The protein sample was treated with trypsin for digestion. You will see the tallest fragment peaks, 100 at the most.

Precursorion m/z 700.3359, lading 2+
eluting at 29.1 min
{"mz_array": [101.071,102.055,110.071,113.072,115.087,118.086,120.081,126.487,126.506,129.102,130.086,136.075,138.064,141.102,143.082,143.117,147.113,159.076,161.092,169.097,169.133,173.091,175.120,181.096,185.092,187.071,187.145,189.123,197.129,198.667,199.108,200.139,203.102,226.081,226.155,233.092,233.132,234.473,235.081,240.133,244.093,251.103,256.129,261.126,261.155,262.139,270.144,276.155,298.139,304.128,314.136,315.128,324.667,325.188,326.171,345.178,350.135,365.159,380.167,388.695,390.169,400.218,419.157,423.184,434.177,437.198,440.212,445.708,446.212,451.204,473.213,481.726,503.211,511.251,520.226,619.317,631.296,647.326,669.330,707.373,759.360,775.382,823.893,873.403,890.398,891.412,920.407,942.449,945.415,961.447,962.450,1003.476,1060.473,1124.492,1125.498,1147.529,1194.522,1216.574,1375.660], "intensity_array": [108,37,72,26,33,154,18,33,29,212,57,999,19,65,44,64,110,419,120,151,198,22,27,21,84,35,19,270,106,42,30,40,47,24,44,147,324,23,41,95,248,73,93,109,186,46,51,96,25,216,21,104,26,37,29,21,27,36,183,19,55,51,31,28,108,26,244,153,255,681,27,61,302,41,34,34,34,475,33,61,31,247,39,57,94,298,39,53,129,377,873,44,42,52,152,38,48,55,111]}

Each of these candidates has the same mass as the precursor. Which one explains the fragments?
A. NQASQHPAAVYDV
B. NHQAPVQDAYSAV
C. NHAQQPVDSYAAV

Candidate B, NHQAPVQDAYSAV. Matched b and y ions: 1 for A, 9 for B and 6 for C.

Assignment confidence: 0.99
Fragment assignments:
101.071: imm(Q)
110.071: imm(H)
118.086: y1
136.075: imm(Y)
189.123: y2
235.081: b2-NH3
276.155: y3
315.128: int QDA
325.188: int PVQ
350.135: int DAY
380.167: b3
434.177: b4-NH3
437.198: b8-NH3++
440.212: int PVQD
445.708: b8++
451.204: b4
511.251: int PVQDA
647.326: b6
775.382: b7
961.447: b9
1003.476: y10-NH3
1194.522: b11-NH3